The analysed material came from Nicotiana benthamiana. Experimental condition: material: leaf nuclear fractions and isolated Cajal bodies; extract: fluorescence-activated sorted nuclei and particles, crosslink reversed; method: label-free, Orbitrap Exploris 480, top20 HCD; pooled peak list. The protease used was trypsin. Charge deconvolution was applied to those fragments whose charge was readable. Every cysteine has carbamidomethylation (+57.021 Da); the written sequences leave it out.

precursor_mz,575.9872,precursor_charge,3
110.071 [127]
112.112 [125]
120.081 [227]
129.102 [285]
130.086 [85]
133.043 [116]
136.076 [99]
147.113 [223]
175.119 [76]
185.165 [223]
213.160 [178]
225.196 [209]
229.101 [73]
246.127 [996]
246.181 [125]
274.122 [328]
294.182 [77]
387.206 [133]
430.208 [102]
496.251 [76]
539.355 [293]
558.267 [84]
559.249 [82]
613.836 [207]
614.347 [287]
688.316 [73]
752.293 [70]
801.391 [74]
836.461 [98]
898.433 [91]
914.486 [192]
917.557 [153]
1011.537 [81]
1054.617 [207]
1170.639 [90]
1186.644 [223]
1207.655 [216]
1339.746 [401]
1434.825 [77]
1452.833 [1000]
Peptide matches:
* CILIGDHHQLPPVVK, probability 99%
Elemental formula: C78H128N22O20S; Share of listed intensity explained: 61%; Cleavages seen: 8 of 14; Precursor neutral mass: 1724.940 Da; Stretches of unproven order: C1-I2, G5-D6, H8-L10, P11-V13
Explained peaks:
* 110.071 = immonium H
* 129.102 = y1-18
* 130.086 = y1-17
* 133.043 = a1
* 147.113 = y1
* 246.127 = a2
* 246.181 = y2
* 274.122 = b2
* 294.182 = internal PPV
* 387.206 = b3
* 539.355 = y5
* 613.836 = y11(2+)
* 917.557 = y8
* 1054.617 = y9
* 1339.746 = y12
* 1434.825 = y13-18
* 1452.833 = y13